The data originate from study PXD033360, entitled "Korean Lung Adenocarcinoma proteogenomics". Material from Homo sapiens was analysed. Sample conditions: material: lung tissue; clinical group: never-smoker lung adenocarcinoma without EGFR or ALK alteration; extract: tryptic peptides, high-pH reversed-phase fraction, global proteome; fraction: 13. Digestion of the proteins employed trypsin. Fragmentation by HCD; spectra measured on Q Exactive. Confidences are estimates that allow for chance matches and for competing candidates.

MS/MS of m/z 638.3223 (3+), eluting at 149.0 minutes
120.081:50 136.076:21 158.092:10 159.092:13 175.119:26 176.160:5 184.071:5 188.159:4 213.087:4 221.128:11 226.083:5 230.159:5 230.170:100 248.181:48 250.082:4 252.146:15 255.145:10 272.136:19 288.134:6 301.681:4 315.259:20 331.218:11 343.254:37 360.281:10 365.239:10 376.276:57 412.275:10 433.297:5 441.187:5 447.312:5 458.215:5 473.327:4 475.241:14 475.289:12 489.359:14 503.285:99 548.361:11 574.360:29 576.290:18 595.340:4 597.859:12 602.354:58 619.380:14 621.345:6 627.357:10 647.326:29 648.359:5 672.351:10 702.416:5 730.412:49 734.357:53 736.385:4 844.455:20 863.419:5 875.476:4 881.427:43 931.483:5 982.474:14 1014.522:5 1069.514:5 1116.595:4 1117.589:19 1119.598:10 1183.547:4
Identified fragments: y1 +R 175.119, y3 +WN 475.241, y4 +T 576.290, y5 +A 647.326, y6 +S 734.357, y7 +F 881.427, y8 +T 982.474, y9 +S 1069.514, y10 +N 1183.547, b1 +[TMT6plex]-I 343.254, b2 +C[Carbamidomethyl] 503.285, b3 +V 602.354, b4 +Q 730.412, b5 +N 844.455, b6 +S 931.483, y1-NH3 158.092, y2-NH3 272.136, y3-NH3 458.215, y7-H2O 863.419, b7-H2O 1014.522, a1 315.259, a2 475.289, a3 574.360, a4 702.416, int(TW) 288.134, imm F 120.081, imm W 159.092, whole tag 230.170
Suggested sequence: [TMT6plex]-IC[Carbamidomethyl]VQNSTFSATWNR
Assignment confidence: near certain, 99%
Precursor error: -0.7 ppm; Intensity explained: 66%; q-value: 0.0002; Source protein: Large ribosomal subunit protein mL37 (MRPL37, Q9BZE1); Location: 202-215; Protein's organism: Homo sapiens; Neutral mass: 1911.945 Da; Residues whose order the peaks leave open: W12-N13